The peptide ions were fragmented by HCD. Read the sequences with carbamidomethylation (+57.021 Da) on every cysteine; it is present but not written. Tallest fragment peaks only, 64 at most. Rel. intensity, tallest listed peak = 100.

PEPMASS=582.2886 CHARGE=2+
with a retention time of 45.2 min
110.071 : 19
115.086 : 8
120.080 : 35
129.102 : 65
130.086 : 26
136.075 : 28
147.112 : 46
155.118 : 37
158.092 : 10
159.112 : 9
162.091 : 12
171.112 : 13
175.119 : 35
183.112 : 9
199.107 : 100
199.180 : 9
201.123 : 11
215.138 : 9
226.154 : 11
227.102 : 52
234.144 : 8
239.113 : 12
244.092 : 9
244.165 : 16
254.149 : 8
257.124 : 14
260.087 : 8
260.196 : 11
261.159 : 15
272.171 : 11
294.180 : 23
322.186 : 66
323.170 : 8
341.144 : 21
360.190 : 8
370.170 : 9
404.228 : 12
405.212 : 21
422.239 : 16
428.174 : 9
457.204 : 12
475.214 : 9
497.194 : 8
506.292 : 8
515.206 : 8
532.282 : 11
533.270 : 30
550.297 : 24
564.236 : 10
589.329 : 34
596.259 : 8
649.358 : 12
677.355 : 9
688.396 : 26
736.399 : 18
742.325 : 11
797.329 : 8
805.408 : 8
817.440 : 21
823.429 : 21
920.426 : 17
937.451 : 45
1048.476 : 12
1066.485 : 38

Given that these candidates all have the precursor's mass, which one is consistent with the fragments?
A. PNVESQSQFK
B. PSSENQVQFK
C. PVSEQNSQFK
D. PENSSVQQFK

D
How many b and y ions match? 4 for A, 6 for B, 4 for C and 11 for D.

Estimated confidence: 99%
Explained peaks:
147.112  y1 +K
294.180  y2 +F
422.239  y3 +Q
550.297  y4 +Q
649.358  y5 +V
736.399  y6 +S
823.429  y7 +S
227.102  b2 +PE
341.144  b3 +N
428.174  b4 +S
515.206  b5 +S
129.102  y1-H2O
130.086  y1-NH3
404.228  y3-H2O
405.212  y3-NH3
533.270  y4-NH3
360.190  y6-NH3++
497.194  b5-H2O
596.259  b6-H2O
199.107  a2
244.092  internal EN
257.124  internal QQ
120.080  Imm-F